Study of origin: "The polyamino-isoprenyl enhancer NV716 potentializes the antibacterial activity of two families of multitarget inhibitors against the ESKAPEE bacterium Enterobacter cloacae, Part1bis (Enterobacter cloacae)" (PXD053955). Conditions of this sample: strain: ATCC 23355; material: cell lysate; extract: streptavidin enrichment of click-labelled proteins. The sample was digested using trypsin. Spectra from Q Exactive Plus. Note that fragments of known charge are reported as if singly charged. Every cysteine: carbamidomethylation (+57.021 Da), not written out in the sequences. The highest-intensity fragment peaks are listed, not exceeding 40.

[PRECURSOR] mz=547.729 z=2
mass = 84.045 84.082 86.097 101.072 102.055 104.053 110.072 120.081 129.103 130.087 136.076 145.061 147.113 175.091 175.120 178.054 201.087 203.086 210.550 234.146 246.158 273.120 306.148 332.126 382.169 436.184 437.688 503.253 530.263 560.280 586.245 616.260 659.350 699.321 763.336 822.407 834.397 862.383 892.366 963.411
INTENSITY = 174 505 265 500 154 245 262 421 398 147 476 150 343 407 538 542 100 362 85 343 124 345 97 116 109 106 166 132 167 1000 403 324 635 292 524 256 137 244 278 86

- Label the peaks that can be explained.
  175.120 = y1 +R, 616.260 = y5, 763.336 = y6 +F, 382.169 = y6(2+), 892.366 = y7 +E, 963.411 = y8 +A, 203.086 = b2 +MA, 332.126 = b3 +E, 437.688 = y7-H2O(2+), 175.091 = a2, 84.045 = Imm-E-H2O, 102.055 = Imm-E, 104.053 = Imm-M, 110.072 = Imm-H, 120.081 = Imm-F

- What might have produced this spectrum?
  MAEFGSCHR
Conf.: high, 99%

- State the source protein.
  Threonine--tRNA ligase (thrS, A0AB37VCB6), residues 355 to 363; number of other genes with the same peptide: 1.